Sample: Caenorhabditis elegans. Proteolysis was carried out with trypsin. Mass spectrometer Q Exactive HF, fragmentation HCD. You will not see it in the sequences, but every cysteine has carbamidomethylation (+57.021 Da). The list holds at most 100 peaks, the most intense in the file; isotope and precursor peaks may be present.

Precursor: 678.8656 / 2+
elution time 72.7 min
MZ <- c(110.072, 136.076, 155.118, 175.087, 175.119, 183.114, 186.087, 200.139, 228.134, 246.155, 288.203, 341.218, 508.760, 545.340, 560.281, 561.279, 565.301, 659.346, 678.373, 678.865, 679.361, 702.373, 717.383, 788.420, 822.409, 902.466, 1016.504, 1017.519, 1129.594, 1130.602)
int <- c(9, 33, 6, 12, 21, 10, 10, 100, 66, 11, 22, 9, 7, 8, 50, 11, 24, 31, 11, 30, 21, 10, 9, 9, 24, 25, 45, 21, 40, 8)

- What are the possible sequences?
  NILNNAGDKEIR (0.99)

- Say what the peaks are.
  175.119 y1 | 288.203 y2 | 545.340 y4 | 717.383 y6 | 788.420 y7 | 902.466 y8 | 1016.504 y9 | 508.760 y9^2 | 1129.594 y10 | 565.301 y10^2 | 228.134 b2 | 341.218 b3 | 200.139 a2 | 678.865 precursor^2 | 186.087 int. NA | 679.361 precursor^2 isotope | 1130.602 y10 isotope

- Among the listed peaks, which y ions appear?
  y1, y2, y4, y6, y7, y8, y9 and y10.

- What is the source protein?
  F-ATPase gamma subunit (CELE_Y69A2AR.18, Q95XJ0), residues 120 to 131.